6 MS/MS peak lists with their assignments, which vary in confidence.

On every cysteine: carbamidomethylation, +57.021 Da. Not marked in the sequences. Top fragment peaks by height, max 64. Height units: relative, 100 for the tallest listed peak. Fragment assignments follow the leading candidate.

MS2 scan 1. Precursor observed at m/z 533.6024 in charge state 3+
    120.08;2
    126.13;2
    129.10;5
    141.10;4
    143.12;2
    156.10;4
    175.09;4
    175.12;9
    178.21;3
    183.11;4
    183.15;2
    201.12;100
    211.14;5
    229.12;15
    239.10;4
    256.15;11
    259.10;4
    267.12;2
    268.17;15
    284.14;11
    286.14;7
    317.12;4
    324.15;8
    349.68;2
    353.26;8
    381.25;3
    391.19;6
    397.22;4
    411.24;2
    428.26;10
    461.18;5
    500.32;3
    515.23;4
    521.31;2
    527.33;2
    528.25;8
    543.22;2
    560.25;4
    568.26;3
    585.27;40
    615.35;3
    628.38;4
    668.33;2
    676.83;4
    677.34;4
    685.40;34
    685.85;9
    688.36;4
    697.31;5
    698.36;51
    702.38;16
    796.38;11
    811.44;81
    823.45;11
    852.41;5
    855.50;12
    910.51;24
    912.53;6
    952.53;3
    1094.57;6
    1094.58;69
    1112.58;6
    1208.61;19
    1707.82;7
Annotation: 175.12 y1 +R, 391.19 y3 +SE, 528.25 y4 +H, 585.27 y5 +G, 698.36 y6 +L, 349.68 y6^2+, 811.44 y7 +I, 910.51 y8 +V, 1112.58 y9 +W[Oxidation], 685.85 y12^2+ +GSN, 229.12 b2 +DI, 286.14 b3 +G, 1208.61 b11, 397.22 y7-H2O^2+, 1094.58 y9-H2O, 676.83 y12-H2O^2+, 201.12 a2, 259.10 int(GSN), 317.12 int(NW[Oxidation]), 461.18 int(GSNW[Oxidation])
Suggested sequence: DIGSNW[Oxidation]VILGHSER (fairly high)
Bond coverage: 10 of 13

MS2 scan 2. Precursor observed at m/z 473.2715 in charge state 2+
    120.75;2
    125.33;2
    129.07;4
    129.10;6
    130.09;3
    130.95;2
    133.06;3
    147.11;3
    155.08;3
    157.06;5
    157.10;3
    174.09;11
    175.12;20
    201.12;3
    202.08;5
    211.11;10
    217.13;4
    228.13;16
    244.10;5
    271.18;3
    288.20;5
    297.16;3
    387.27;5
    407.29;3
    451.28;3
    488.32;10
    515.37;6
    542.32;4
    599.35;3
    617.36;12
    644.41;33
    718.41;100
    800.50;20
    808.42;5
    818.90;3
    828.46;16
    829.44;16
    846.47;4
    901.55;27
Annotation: 175.12 y1 +R, 288.20 y2 +L, 387.27 y3 +V, 488.32 y4 +T, 617.36 y5 +E, 718.41 y6 +T, 846.47 y7 +Q, 228.13 b2 +VQ, 271.18 y2-NH3, 599.35 y5-H2O, 828.46 y7-H2O, 829.44 y7-NH3, 211.11 b2-NH3, 201.12 int(TV)
Suggested sequence: VQTETVLR (high)
Bond coverage: 7 of 7

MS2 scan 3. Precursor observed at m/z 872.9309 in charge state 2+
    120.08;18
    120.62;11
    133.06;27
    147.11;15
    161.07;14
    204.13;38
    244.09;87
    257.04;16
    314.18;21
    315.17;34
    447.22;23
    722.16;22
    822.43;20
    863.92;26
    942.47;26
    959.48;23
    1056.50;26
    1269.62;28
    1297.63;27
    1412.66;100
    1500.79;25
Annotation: 147.11 y1 +K, 204.13 y2 +G, 447.22 y4 +DQ, 959.48 y8, 1500.79 y13, 244.09 b2 +DQ, 1056.50 b9, 1297.63 b11 +LQ, 1412.66 b12 +D, 314.18 y3-H2O, 315.17 y3-NH3, 942.47 y8-NH3, 863.92 precursor-NH3^2+
Suggested sequence: DQLDEALRDLQDQGK isolated at M+1 (high)
Bond coverage: 7 of 14

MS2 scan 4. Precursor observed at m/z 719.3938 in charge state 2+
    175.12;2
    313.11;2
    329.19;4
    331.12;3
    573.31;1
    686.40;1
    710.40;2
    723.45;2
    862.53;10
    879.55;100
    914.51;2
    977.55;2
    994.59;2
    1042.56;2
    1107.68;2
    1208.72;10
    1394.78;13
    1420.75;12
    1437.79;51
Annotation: 175.12 y1 +R, 329.19 y3 +PG, 879.55 y8, 994.59 y9 +D, 1107.68 y10 +L, 1208.72 y11 +T, 331.12 b3 +[Carbamyl]-ADT, 862.53 y8-NH3, 977.55 y9-NH3, 313.11 b3-H2O, 710.40 precursor-H2O^2+, 1437.79 precursor
Suggested sequence: [Carbamyl]-ADTLDPALLRPGR (fairly high)
Bond coverage: 6 of 12

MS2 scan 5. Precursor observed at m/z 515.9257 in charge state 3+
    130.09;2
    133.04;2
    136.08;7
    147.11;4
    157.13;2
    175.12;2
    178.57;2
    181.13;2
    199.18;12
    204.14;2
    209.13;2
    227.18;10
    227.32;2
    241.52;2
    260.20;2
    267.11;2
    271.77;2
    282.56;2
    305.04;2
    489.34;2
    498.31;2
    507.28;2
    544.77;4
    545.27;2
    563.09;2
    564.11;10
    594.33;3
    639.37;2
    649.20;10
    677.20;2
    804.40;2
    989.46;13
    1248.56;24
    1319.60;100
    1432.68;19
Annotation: 175.12 y1 +R, 989.46 y9, 544.77 y10^2+ +V, 1248.56 y11 +C, 1319.60 y12 +A, 1432.68 y13 +L, 227.18 b2 +LL, 199.18 a2, 133.04 Imm-C(cam)
Suggested sequence: LLACVASRPGQ[Deamidated]CGR (medium)

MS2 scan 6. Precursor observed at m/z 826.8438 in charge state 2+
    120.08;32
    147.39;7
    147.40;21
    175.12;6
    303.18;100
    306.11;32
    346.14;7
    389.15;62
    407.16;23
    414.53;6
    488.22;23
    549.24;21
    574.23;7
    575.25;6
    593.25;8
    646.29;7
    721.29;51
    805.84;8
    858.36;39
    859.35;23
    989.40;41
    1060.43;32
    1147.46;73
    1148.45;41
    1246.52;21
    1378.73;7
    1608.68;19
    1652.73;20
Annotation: 175.12 y1 +R, 303.18 y2 +Q, 549.24 y4 +MD, 721.29 y6 +GD, 858.36 y7 +H, 1060.43 y9 +AM, 1147.46 y10 +S, 574.23 y10^2+, 1246.52 y11 +V, 306.11 b2 +[Carbamyl]-DF, 407.16 b3 +T, 593.25 b5 +VS, 989.40 b9, 389.15 b3-H2O, 488.22 b4-H2O, 575.25 b5-H2O, 646.29 b6-H2O, 120.08 Imm-F
Suggested sequence: [Carbamyl]-DFTVSAMHGDMDQR (fairly high)
Bond coverage: 10 of 13

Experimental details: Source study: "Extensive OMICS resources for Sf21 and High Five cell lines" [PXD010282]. Species listed for the study: Spodoptera frugiperda and Trichoplusia ni. The digestion used trypsin. Charge deconvolution was applied to those fragments whose charge was readable.